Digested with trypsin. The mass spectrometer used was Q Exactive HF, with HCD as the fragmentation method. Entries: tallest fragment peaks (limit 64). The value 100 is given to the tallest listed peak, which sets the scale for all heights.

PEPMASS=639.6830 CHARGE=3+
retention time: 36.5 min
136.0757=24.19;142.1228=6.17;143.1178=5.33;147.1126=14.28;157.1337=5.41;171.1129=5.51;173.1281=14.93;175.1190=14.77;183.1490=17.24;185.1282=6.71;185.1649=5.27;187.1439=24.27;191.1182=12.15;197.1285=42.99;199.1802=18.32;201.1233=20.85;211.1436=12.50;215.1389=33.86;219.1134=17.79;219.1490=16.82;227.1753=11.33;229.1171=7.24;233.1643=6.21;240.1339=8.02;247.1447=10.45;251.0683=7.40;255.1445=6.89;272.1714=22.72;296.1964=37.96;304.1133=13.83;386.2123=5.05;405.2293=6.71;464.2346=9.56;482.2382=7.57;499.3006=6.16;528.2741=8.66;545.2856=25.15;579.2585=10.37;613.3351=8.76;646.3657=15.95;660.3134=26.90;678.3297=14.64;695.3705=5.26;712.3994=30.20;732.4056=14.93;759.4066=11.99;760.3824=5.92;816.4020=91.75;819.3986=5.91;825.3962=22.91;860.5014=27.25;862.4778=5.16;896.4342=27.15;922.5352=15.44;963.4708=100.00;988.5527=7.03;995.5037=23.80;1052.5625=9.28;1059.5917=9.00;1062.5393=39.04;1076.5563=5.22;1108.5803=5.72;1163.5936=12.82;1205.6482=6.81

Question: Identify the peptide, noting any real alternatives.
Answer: ALKDANVPIVAFVDTSEK
Assignment confidence: 0.99

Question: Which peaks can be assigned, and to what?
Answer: 296.1964 is b3-NH3, 712.3994 is b7, 896.4342 is y8, 660.3134 is y6-H2O, 995.5037 is y9, 825.3962 is y7, 922.5352 is b9, 678.3297 is y6, 147.1126 is y1, 304.1133 is internal-DTS, 579.2585 is y5, 464.2346 is y4, 613.3351 is b6, 1205.6482 is y11, 185.1282 is b2, 405.2293 is b8^2+, 1108.5803 is y10, 157.1337 is a2, 695.3705 is b7-NH3
Looks chimeric with: FAAQTLFLNPR/2 at m/z 639.35, with 175.1190 is y1, 219.1134 is b2, 272.1714 is y2, 386.2123 is y3, 499.3006 is y4, 646.3657 is y5, 860.5014 is y7, 988.5527 is y8, 1059.5917 is y9